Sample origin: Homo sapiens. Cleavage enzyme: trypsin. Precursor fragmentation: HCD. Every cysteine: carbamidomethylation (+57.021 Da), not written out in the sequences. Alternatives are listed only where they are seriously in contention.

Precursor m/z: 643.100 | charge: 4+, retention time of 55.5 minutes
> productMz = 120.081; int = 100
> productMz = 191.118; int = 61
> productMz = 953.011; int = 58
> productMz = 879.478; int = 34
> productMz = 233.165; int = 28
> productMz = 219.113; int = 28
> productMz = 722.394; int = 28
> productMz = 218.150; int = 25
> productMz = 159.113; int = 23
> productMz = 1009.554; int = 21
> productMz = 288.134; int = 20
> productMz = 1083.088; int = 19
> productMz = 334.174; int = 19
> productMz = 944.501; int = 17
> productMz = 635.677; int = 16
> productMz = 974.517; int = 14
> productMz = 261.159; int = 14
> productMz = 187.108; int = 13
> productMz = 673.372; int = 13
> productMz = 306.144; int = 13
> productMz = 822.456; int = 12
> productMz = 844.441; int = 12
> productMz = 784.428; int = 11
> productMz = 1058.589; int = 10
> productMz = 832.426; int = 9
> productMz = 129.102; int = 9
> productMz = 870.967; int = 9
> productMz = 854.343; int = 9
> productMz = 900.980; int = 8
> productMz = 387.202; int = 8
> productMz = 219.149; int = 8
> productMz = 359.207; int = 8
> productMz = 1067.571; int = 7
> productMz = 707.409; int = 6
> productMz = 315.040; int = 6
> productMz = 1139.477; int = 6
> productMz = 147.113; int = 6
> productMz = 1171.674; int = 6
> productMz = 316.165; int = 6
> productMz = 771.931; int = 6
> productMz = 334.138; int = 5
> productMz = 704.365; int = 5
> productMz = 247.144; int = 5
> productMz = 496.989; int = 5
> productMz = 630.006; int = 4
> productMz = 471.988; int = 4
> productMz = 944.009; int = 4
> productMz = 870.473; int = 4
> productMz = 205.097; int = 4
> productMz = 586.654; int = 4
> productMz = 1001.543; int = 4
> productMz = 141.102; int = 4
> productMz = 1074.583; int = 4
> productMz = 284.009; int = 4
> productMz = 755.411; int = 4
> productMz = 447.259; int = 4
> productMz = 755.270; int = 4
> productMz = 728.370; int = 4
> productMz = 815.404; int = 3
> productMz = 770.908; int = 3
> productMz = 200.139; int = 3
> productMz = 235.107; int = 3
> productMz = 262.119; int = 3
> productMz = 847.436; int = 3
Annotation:
- 120.081: imm F
- 129.102: y(1)-H2O
- 147.113: y(1)
- 159.113: int SV-CO
- 187.108: int SV
- 191.118: a(2)
- 200.139: y(2)-H2O
- 218.150: y(2)
- 219.113: b(2)
- 219.149: int VF-CO
- 233.165: int FL-CO
- 235.107: int FS
- 247.144: int VF
- 261.159: int FL
- 262.119: int FN
- 288.134: b(3)-H2O
- 306.144: b(3)
- 316.165: int FSV-H2O
- 334.174: int FSV
- 387.202: b(4)-H2O
- 447.259: int SVFL
- 586.654: y(15)^3+
- 635.677: y(16)^3+
- 673.372: y(17)^3+
- 704.365: y(6)
- 707.409: y(12)^2+
- 722.394: y(18)^3+
- 755.411: y(19)^3+
- 771.931: y(13)^2+
- 784.428: y(20)^3+
- 815.404: y(7)-NH3
- 822.456: y(14)^2+
- 832.426: y(7)
- 870.473: y(15)-H2O^2+
- 870.967: y(15)-NH3^2+
- 879.478: y(15)^2+
- 944.009: y(16)-H2O^2+
- 944.501: y(16)-NH3^2+
- 953.011: y(16)^2+
- 1009.554: y(17)^2+
- 1058.589: y(9)
- 1074.583: y(18)-NH3^2+
- 1083.088: y(18)^2+
- 1171.674: y(10)
Peptide matches:
#1 AFSVFLFNTENKLLLQQRSDAK 0.99
Mods: none
Elemental formula: C117H185N31O34
Calculated mass: 2568.3700 Da
Intensity explained: 86%
Protein: Isopentenyl-diphosphate Delta-isomerase 1 (IDI1, Q13907)
Taxon: Homo sapiens
Measured neutral mass: 2568.371 Da
Order taken from the database: A1-F2, N11-K12, Q17-D20